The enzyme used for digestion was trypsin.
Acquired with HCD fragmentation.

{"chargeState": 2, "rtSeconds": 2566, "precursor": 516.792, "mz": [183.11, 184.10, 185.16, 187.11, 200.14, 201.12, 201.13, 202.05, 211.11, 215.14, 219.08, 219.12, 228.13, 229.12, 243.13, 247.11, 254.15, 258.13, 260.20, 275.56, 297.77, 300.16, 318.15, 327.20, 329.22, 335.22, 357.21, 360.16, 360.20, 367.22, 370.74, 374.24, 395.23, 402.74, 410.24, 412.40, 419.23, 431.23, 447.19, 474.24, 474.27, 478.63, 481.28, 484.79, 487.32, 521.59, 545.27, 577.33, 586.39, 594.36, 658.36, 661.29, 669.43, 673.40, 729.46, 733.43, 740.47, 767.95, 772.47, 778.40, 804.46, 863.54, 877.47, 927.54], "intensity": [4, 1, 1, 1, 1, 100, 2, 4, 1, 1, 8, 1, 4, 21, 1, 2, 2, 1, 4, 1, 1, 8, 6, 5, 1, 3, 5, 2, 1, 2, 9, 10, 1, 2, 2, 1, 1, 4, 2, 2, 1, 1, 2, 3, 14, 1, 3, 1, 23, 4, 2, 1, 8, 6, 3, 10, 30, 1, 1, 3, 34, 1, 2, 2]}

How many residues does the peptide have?
The peptide has 9 residues.

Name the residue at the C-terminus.
Lysine, symbol K.

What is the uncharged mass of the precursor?
1031.569 Da; that is (m/z − 1.00728) times 2.

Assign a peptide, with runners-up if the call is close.
DIAM[Oxidation]VLNIK
Match confidence: 99%
Runners-up: none found

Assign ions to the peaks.
260.20 is y2, 374.24 is y3, 487.32 is y4, 586.39 is y5, 733.43 is y6, 367.22 is y6(2+), 804.46 is y7, 402.74 is y7(2+), 229.12 is b2, 300.16 is b3, 447.19 is b4, 357.21 is y3-NH3, 669.43 is y6-CH4SO, 335.22 is y6-CH4SO(2+), 740.47 is y7-CH4SO, 370.74 is y7-CH4SO(2+), 211.11 is b2-H2O, 201.12 is a2, 484.79 is precursor-CH4SO(2+), 200.14 is int. LN-CO, 219.08 is int. AM[Oxidation], 219.12 is int. M[Oxidation]V-CO, 228.13 is int. LN, 247.11 is int. M[Oxidation]V, 318.15 is int. AM[Oxidation]V, 327.20 is int. VLN, 360.20 is int. M[Oxidation]VL, 431.23 is int. IAM[Oxidation]V, 474.24 is int. M[Oxidation]VLN

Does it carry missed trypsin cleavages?
Count: 0.